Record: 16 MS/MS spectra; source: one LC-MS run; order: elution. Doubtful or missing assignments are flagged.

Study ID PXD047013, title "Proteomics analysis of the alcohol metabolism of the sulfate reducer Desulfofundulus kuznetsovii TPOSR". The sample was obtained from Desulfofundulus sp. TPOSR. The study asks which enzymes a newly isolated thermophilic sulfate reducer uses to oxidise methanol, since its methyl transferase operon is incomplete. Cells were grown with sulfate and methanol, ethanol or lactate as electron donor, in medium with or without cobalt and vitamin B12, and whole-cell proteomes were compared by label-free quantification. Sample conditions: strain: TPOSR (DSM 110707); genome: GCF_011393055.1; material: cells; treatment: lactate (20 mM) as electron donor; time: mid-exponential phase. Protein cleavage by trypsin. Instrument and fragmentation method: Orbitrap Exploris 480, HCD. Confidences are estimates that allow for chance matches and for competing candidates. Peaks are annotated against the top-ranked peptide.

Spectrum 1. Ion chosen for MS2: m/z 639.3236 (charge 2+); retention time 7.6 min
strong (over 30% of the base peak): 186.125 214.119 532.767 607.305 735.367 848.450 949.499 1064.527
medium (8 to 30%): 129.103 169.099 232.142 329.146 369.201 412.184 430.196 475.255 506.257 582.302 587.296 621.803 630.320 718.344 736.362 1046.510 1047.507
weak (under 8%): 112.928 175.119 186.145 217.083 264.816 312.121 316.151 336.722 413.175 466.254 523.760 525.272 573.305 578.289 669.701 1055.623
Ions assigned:
| m/z | ion |
|---|---|
| 175.119 | y1 +R |
| 232.142 | y2 +G |
| 369.201 | y3 +H |
| 506.257 | y4 +H |
| 607.305 | y5 +T |
| 735.367 | y6 +Q |
| 848.450 | y7 +I |
| 949.499 | y8 +T |
| 475.255 | y8^2 |
| 1064.527 | y9 +D |
| 532.767 | y9^2 |
| 582.302 | y10^2 +V |
| 214.119 | b2 +NV |
| 329.146 | b3 +D |
| 430.196 | b4 +T |
| 1046.510 | b9 |
| 523.760 | b9^2 |
| 718.344 | y6-NH3 |
| 1047.507 | y9-NH3 |
| 312.121 | b3-NH3 |
| 412.184 | b4-H2O |
| 525.272 | b5-H2O |
| 186.125 | a2 |
| 630.320 | parent-H2O^2 |
| 217.083 | int DT |
| 316.151 | int VDT |
Peptide: NVDTIQTHHGR
Confidence: firm, 99%

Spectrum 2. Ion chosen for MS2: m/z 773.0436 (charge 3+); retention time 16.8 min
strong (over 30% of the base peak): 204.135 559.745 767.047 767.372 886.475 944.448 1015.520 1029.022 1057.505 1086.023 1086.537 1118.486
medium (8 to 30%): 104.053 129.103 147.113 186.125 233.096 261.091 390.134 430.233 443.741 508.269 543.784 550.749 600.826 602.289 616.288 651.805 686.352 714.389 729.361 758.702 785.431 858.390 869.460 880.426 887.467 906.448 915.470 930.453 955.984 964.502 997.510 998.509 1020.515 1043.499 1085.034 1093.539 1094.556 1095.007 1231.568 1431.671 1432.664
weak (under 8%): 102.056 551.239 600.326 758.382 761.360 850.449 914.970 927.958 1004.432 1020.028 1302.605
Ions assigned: no ion series assigned
Peptide: no peptide assigned

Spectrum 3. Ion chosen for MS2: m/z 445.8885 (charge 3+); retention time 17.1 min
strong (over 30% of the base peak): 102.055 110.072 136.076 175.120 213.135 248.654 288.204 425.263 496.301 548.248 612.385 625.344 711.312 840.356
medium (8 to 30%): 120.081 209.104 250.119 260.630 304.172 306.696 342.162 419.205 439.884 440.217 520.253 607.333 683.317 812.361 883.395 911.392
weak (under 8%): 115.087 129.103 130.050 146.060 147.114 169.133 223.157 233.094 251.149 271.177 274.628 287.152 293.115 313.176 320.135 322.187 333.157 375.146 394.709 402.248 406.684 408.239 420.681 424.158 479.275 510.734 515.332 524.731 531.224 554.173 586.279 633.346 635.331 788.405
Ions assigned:
| m/z | ion |
|---|---|
| 175.120 | y1 +R |
| 288.204 | y2 +I |
| 425.263 | y3 +H |
| 213.135 | y3^2 |
| 496.301 | y4 +A |
| 248.654 | y4^2 |
| 625.344 | y5 +E |
| 313.176 | y5^2 |
| 788.405 | y6 +Y |
| 394.709 | y6^2 |
| 419.205 | b3 +FRD |
| 548.248 | b4 +E |
| 274.628 | b4^2 |
| 711.312 | b5 +Y |
| 840.356 | b6 +E |
| 420.681 | b6^2 |
| 911.392 | b7 +A |
| 524.731 | b8^2 +H |
| 271.177 | y2-NH3 |
| 408.239 | y3-NH3 |
| 479.275 | y4-NH3 |
| 607.333 | y5-H2O |
| 586.279 | y9-NH3^2 |
| 287.152 | b2-NH3 |
| 531.224 | b4-NH3 |
| 520.253 | a4 |
| 683.317 | a5 |
| 812.361 | a6 |
| 883.395 | a7 |
| 439.884 | parent-H2O^3 |
| 440.217 | parent-NH3^3 |
| 209.104 | int AH |
| 223.157 | int HI-CO |
| 251.149 | int HI |
| 293.115 | int EY |
| 322.187 | int AHI |
| 102.055 | E immonium |
| 110.072 | H immonium |
| 120.081 | F immonium |
| 136.076 | Y immonium |
Peptide: FRDEYEAHIR
Confidence: firm, 99%

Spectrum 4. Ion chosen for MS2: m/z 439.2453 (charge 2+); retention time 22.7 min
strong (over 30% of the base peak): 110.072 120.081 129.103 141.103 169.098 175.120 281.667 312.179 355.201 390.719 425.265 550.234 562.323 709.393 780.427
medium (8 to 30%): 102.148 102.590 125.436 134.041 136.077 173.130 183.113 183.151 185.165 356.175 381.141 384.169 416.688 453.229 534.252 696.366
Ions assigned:
| m/z | ion |
|---|---|
| 175.120 | y1 +R |
| 312.179 | y2 +H |
| 425.265 | y3 +I |
| 562.323 | y4 +H |
| 281.667 | y4^2 |
| 709.393 | y5 +F |
| 355.201 | y5^2 |
| 780.427 | y6 +A |
| 390.719 | y6^2 |
| 169.098 | b2 +PA |
| 453.229 | b4 +FH |
| 141.103 | a2 |
| 356.175 | int AFH |
| 110.072 | H immonium |
| 120.081 | F immonium |
Peptide: PAFHIHR
Confidence: firm, 99%

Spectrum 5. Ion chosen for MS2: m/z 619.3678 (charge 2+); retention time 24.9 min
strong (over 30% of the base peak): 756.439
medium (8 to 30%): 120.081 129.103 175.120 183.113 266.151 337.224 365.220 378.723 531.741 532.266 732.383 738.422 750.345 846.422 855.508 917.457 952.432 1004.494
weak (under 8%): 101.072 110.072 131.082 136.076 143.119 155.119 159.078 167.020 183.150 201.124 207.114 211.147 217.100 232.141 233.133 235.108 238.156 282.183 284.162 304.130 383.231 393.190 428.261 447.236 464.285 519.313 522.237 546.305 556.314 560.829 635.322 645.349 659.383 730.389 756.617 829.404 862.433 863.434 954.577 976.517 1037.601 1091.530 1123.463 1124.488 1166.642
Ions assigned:
| m/z | ion |
|---|---|
| 175.120 | y1 +R |
| 447.236 | y5 |
| 546.305 | y6 +V |
| 659.383 | y7 +I |
| 756.439 | y8 +P |
| 378.723 | y8^2 |
| 855.508 | y9 +V |
| 428.261 | y9^2 |
| 954.577 | y10 +V |
| 519.313 | y11^2 +T(-18.01) |
| 201.124 | b2 +VT |
| 284.162 | b3 +T(-18.01) |
| 383.231 | b4 +V |
| 738.422 | y8-H2O |
| 560.829 | y12-H2O^2 |
| 183.113 | b2-H2O |
| 266.151 | b3-H2O |
| 365.220 | b4-H2O |
| 464.285 | b5-H2O |
| 183.150 | int PI-CO |
| 211.147 | int PI |
| 282.183 | int T(-18.01)VV |
Peptide: VTT(-18.01)VVPIVGAGSR
Confidence: good, 85%

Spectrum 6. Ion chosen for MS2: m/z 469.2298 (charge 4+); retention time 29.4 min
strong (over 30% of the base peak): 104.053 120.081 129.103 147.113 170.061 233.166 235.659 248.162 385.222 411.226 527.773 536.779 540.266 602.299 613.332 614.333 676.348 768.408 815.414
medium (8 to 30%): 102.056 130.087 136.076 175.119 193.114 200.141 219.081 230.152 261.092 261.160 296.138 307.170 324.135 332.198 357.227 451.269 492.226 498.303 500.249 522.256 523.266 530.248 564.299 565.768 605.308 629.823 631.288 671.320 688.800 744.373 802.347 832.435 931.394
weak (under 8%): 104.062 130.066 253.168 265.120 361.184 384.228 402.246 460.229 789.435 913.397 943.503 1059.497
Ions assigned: no ion series assigned
Peptide: unassigned

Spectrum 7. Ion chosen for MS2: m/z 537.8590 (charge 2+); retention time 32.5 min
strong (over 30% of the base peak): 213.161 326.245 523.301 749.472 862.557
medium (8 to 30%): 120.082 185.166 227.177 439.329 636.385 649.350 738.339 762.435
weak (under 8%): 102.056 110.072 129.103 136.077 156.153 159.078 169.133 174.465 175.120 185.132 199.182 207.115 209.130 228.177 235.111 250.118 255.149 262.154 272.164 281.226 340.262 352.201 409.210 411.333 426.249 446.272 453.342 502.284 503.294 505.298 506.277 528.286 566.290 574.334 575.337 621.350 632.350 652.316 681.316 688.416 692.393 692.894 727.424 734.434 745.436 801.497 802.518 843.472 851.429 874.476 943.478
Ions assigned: no ion series assigned
Peptide: unidentified

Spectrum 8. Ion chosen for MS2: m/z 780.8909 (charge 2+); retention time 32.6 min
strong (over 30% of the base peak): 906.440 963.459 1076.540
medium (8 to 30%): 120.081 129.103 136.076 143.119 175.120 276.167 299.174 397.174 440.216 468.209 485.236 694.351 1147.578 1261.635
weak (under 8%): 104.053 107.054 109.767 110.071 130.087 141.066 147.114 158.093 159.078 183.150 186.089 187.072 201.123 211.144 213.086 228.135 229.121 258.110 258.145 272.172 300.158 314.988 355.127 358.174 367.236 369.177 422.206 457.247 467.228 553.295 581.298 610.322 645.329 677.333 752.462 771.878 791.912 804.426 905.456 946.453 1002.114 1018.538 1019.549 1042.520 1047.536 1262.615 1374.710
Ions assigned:
| m/z | ion |
|---|---|
| 175.120 | y1 +R |
| 467.228 | y3 +YE |
| 694.351 | y5 +NI |
| 906.440 | y7 +PD |
| 963.459 | y8 +G |
| 1076.540 | y9 +L |
| 1147.578 | y10 +A |
| 1261.635 | y11 +N |
| 1374.710 | y12 +L |
| 187.072 | b2 +N(+0.98)A |
| 300.158 | b3 +L |
| 485.236 | b5 +NA |
| 158.093 | y1-NH3 |
| 677.333 | y5-NH3 |
| 397.174 | b4-NH3 |
| 468.209 | b5-NH3 |
| 581.298 | b6-NH3 |
| 159.078 | a2 |
| 457.247 | a5 |
| 771.878 | parent-H2O^2 |
| 186.089 | int NA |
| 228.135 | int LN |
| 299.174 | int ALN |
| 440.216 | int PDNI |
| 136.076 | Y immonium |
Peptide: N(+0.98)ALNALGPDNIYER
Confidence: good, 85%

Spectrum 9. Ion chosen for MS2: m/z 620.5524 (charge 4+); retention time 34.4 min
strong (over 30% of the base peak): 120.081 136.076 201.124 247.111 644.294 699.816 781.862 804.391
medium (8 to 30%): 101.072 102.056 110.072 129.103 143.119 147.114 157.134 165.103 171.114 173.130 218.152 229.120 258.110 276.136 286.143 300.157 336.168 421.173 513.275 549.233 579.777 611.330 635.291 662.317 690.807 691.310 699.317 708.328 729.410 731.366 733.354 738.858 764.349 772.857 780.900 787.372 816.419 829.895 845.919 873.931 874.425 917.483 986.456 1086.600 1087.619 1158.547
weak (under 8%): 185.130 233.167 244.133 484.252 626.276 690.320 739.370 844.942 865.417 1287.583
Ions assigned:
| m/z | ion |
|---|---|
| 147.114 | y1 +K |
| 218.152 | y2 +A |
| 986.456 | y8 |
| 1158.547 | y10 +TA |
| 579.777 | y10^2 |
| 1287.583 | y11 +E |
| 644.294 | y11^2 |
| 708.328 | y12^2 +Q |
| 781.862 | y13^2 +F |
| 873.931 | y15^2 +AI |
| 421.173 | b4 |
| 549.233 | b5 +Q |
| 662.317 | b6 +I |
| 733.354 | b7 +A |
| 804.391 | b8 +A |
| 917.483 | b9 +I |
| 129.103 | y1-H2O |
| 201.124 | y2-NH3 |
| 739.370 | y6-H2O |
| 635.291 | y11-H2O^2 |
| 699.317 | y12-H2O^2 |
| 699.816 | y12-NH3^2 |
| 772.857 | y13-H2O^2 |
| 829.895 | y14-NH3^2 |
| 865.417 | y15-NH3^2 |
| 787.372 | b8-NH3 |
| 101.072 | a2 |
| 157.134 | int IA-CO |
| 185.130 | int IA |
| 258.110 | int EQ |
| 276.136 | int FQ |
| 102.056 | E immonium |
| 110.072 | H immonium |
| 120.081 | F immonium |
| 136.076 | Y immonium |
| 874.425 | y15^2 isotope |
Peptide: AGYEQIAAIFQETADNEKEH(+15.99)AK
Confidence: speculative, 35%

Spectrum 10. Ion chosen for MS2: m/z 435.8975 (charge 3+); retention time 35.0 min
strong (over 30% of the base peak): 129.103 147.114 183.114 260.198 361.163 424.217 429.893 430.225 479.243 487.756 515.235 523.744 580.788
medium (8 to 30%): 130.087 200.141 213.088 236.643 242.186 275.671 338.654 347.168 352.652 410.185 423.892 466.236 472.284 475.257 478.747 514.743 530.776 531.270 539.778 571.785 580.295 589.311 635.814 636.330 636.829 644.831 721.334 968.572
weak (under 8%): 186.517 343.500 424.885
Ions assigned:
| m/z | ion |
|---|---|
| 147.114 | y1 +K |
| 260.198 | y2 +L |
| 472.284 | y4 +PD |
| 236.643 | y4^2 |
| 539.778 | y9^2 |
| 589.311 | y10^2 +V |
| 721.334 | b6 |
| 129.103 | y1-H2O |
| 130.087 | y1-NH3 |
| 242.186 | y2-H2O |
| 530.776 | y9-H2O^2 |
| 531.270 | y9-NH3^2 |
| 424.217 | b4-NH3 |
| 200.141 | a2 |
| 429.893 | parent-H2O^3 |
| 430.225 | parent-NH3^3 |
| 213.088 | int PD |
Peptide: QVNVLELPDLK and a calcium ion in place of two protons (+37.947 Da), position not fixed by the fragments
Confidence: good, 90%

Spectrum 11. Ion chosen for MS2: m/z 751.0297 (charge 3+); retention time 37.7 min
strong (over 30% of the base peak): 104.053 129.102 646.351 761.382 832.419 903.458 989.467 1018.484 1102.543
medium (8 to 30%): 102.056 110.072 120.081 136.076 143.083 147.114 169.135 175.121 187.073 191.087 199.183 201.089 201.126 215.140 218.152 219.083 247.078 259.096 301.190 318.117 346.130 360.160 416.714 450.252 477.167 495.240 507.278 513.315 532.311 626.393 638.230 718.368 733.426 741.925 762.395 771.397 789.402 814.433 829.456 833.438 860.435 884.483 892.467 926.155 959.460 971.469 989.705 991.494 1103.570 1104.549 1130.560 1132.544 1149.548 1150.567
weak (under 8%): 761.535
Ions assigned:
| m/z | ion |
|---|---|
| 147.114 | y1 +K |
| 532.311 | y6 |
| 646.351 | y7 +N |
| 761.382 | y8 +N(+0.98) |
| 832.419 | y9 +A |
| 416.714 | y9^2 |
| 903.458 | y10 +A |
| 1018.484 | y11 +D |
| 219.083 | b2 +SM |
| 477.167 | b4 +EE |
| 989.467 | b9 |
| 495.240 | b9^2 |
| 1102.543 | b10 +I |
| 129.102 | y1-H2O |
| 191.087 | a2 |
| 143.083 | int AA |
| 187.073 | int DA |
| 201.089 | int AE |
| 247.078 | int MD |
| 259.096 | int EE |
| 360.160 | int IMD |
| 102.056 | E immonium |
| 104.053 | M immonium |
Peptide: SMEEKLAAEIMDAAN(+0.98)NTGGAVK
Confidence: good, 90%
Other possibilities: SMEEKLAAEIMDAANN(+0.98)TGGAVK [speculative, 5%]

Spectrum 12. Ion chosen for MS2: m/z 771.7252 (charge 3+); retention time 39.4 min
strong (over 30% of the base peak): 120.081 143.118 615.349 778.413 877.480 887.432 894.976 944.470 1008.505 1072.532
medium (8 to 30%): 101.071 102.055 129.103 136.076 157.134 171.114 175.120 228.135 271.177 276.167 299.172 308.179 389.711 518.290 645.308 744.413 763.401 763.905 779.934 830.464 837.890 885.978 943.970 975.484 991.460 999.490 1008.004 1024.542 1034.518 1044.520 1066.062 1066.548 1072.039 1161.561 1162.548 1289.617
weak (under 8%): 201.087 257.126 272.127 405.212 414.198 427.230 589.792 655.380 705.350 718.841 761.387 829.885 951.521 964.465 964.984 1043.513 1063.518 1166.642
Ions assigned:
| m/z | ion |
|---|---|
| 175.120 | y1 +R |
| 276.167 | y2 +T |
| 405.212 | y3 +E |
| 518.290 | y4 +L |
| 615.349 | y5 +P |
| 308.179 | y5^2 |
| 778.413 | y6 +Y |
| 389.711 | y6^2 |
| 877.480 | y7 +V |
| 1024.542 | y8 +F |
| 837.890 | y14^2 |
| 887.432 | y15^2 +V |
| 943.970 | y16^2 +L |
| 1008.004 | y17^2 +Q |
| 1043.513 | y18^2 +A |
| 1072.039 | y19^2 +G |
| 171.114 | b2 +GL |
| 228.135 | b3 +G |
| 299.172 | b4 +A |
| 427.230 | b5 +Q |
| 1161.561 | b12 |
| 1289.617 | b13 +Q |
| 761.387 | y6-NH3 |
| 999.490 | y17-NH3^2 |
| 1034.518 | y18-H2O^2 |
| 1063.518 | y19-NH3^2 |
| 143.118 | a2 |
| 271.177 | a4 |
| 201.087 | int AE |
| 257.126 | int GAQ |
| 414.198 | int VNAE |
| 101.071 | Q immonium |
| 102.055 | E immonium |
| 120.081 | F immonium |
| 136.076 | Y immonium |
| 944.470 | y16^2 isotope |
| 1008.505 | y17^2 isotope |
| 1072.532 | y19^2 isotope |
Peptide: GLGAQLVNAEGEQFVYPLETR with a sodium ion in place of a proton (+21.982 Da) (unlocalised)
Confidence: good, 90%

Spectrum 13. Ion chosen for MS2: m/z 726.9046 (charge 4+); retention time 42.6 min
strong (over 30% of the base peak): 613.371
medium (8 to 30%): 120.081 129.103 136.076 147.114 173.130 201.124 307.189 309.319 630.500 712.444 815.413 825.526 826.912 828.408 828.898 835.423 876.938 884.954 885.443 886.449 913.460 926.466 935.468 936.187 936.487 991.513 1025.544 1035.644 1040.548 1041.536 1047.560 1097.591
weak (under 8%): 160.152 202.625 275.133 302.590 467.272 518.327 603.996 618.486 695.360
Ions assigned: no ion series assigned
Peptide: not identified

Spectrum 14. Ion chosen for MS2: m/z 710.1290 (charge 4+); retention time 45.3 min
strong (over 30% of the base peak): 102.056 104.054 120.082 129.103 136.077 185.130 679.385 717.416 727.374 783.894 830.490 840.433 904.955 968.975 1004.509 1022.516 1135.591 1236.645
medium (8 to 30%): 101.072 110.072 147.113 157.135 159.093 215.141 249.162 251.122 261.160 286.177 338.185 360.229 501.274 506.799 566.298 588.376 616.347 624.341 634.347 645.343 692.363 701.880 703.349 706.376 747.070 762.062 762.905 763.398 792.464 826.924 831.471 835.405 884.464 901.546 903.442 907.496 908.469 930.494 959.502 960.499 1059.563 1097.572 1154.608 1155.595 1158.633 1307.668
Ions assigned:
| m/z | ion |
|---|---|
| 147.113 | y1 +K |
| 588.376 | y5 |
| 717.416 | y6 +E |
| 830.490 | y7 +L |
| 901.546 | y8 +A |
| 1158.633 | y10 +EQ |
| 783.894 | b14^2 |
| 840.433 | b15^2 +L |
| 904.955 | b16^2 +E |
| 968.975 | b17^2 +Q |
| 1004.509 | b18^2 +A |
| 129.103 | y1-H2O |
| 286.177 | y5-NH3^2 |
| 506.799 | y9-NH3^2 |
| 903.442 | b9-H2O |
| 101.072 | Q immonium |
| 102.056 | E immonium |
| 110.072 | H immonium |
| 120.082 | F immonium |
Peptide: N(+0.98)GEGIQHIAFRVENLEQALEELKAK
Confidence: fair, 70%
Other possibilities: NGEGIQHIAFRVEN(+0.98)LEQALEELKAK [speculative, 10%]

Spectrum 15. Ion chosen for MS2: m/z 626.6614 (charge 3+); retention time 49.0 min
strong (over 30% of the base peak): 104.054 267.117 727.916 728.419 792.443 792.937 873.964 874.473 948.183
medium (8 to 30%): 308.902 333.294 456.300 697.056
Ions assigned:
| m/z | ion |
|---|---|
| 456.300 | y4 |
| 727.916 | y12^2 |
| 792.443 | y13^2 +E |
| 873.964 | y14^2 +Y |
| 267.117 | a2 |
| 104.054 | M immonium |
| 728.419 | y12^2 isotope |
| 874.473 | y14^2 isotope |
Peptide: MYEFIDKLFNVALPR + a sodium ion in place of a proton (+21.982 Da) (site open)
Confidence: tentative, 40%

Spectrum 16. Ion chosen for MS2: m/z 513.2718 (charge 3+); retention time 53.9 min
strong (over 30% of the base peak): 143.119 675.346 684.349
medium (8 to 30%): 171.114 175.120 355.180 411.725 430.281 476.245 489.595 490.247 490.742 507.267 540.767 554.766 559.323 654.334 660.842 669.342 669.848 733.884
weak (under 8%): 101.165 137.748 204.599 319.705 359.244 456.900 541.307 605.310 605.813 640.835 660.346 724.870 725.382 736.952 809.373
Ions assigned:
| m/z | ion |
|---|---|
| 175.120 | y1 +R |
| 359.244 | y3 +LA |
| 430.281 | y4 +A |
| 559.323 | y5 +E |
| 605.310 | y11^2 |
| 640.835 | y12^2 +A |
| 684.349 | y13^2 +S |
| 733.884 | y14^2 +V |
| 489.595 | y14^3 |
| 171.114 | b2 +AV |
| 541.307 | y5-H2O |
| 675.346 | y13-H2O^2 |
| 143.119 | a2 |
| 507.267 | parent-H2O^3 |
| 605.813 | y11^2 isotope |
Peptide: AVSAVLSAIEEALAR and a calcium ion in place of two protons (+37.947 Da), position not fixed by the fragments
Confidence: good, 90%